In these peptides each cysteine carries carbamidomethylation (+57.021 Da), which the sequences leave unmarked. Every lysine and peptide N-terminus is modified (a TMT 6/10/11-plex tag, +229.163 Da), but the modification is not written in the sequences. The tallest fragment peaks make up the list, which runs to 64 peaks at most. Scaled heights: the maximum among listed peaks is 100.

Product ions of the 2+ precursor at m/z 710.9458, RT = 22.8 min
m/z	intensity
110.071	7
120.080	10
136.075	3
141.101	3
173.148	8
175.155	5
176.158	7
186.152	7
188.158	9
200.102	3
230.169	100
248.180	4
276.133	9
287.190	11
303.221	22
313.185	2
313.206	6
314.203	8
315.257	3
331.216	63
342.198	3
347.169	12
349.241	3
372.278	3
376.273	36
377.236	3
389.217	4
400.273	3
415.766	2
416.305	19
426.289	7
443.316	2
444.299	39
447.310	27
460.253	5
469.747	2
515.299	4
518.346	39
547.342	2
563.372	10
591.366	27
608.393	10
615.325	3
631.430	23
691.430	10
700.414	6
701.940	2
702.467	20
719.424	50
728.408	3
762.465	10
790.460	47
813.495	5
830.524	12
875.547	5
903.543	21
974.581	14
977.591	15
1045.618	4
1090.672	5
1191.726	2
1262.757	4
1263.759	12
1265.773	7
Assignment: TIFQAIAAK
Conf.: confident
Modified residues: only the fixed ones
Molecular formula: C61[13C]8H115N13[15N]2O16
Backbone bonds with an ion: 8 of 8
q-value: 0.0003
Observed mass: 1419.877 Da
Order taken from the database: none
Ion assignments:
imm F 120.080
QA internal 200.102
cleaved tag 230.169
FQ internal 276.133
a1 303.221
QAI internal 313.185
b1 331.216
FQA internal 347.169
y1 376.273
IFQ internal 389.217
y6²⁺ 415.766
a2 416.305
b2-H2O 426.289
b2 444.299
y2 447.310
IFQA internal 460.253
y3 518.346
a3 563.372
b3 591.366
y4 631.430
a4 691.430
precursor-H2O²⁺ 701.940
y5 702.467
b4 719.424
a5 762.465
b5 790.460
y6-NH3 813.495
y6 830.524
a6 875.547
b6 903.543
b7 974.581
y7 977.591
b8 1045.618
y8 1090.672

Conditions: Digest: trypsin. Peptide fragmentation: HCD.